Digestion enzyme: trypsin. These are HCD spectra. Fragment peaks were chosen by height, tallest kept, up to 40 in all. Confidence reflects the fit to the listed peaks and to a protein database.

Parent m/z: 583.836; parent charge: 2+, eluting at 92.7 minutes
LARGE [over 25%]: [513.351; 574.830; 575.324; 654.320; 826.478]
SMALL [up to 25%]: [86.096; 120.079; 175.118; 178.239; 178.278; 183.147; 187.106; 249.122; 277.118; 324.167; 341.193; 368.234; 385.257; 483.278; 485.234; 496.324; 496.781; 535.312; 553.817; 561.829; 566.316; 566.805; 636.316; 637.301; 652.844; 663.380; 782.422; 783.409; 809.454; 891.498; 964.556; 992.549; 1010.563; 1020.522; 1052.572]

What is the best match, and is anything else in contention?
1) PSRPTDKPLR [99%]

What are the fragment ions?
86.096 → imm L/I
175.118 → y1
324.167 → b3-NH3
341.193 → b3
368.234 → y3-NH3
385.257 → y3
483.278 → y8-NH3++
496.324 → y4-NH3
496.781 → b9++
513.351 → y4
535.312 → y9++
574.830 → precursor-H2O++
575.324 → precursor-NH3++
636.316 → b6-H2O
637.301 → b6-NH3
654.320 → b6
782.422 → b7
809.454 → y7-NH3
826.478 → y7
964.556 → y8-H2O
992.549 → b9
1052.572 → y9-NH3

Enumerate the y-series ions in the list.
y1, y3, y4, y7 and y9.

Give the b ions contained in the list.
b3, b6, b7 and b9.

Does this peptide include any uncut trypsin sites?
It has none.

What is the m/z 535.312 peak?
The ion y9++ accounts for m/z 535.312: the last 9 residues (SRPTDKPLR), charge 2+.